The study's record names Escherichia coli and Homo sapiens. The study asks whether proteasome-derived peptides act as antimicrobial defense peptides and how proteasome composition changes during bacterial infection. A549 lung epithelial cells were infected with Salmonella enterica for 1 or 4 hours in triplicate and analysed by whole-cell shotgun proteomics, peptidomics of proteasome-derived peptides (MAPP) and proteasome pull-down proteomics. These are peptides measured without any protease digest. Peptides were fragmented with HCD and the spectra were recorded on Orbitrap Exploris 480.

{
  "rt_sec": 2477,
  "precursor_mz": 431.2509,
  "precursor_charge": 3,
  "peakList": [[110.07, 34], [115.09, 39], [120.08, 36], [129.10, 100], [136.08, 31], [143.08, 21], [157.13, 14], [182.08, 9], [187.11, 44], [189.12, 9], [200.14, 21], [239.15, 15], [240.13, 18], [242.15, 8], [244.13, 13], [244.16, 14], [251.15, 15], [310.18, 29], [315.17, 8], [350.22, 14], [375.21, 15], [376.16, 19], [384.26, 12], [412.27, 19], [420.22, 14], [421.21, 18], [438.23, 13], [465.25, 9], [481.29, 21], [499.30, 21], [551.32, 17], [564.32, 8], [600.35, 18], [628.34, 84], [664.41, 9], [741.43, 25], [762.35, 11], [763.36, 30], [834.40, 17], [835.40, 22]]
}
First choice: RVVGSELIQKY
Match confidence: 0.99
PTMs: none
Elemental formula: C58H98N16O17
Precursor error: +1.0 ppm
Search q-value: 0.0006
Protein: 26S proteasome regulatory subunit 4 (PSMC1, P62191)
Taxon: Homo sapiens
Neutral mass: 1290.731 Da
Residues the ladder does not order: R1-G4
Fragment ions:
b(2)-NH3++ 120.08
immonium Y 136.08
y(1) 182.08
b(2)-NH3 239.15
y(2) 310.18
b(4) 412.27
y(3)-H2O 420.22
y(3)-NH3 421.21
y(3) 438.23
b(5)-H2O 481.29
b(5) 499.30
y(4) 551.32
a(6) 600.35
b(6) 628.34
y(5) 664.41
b(7) 741.43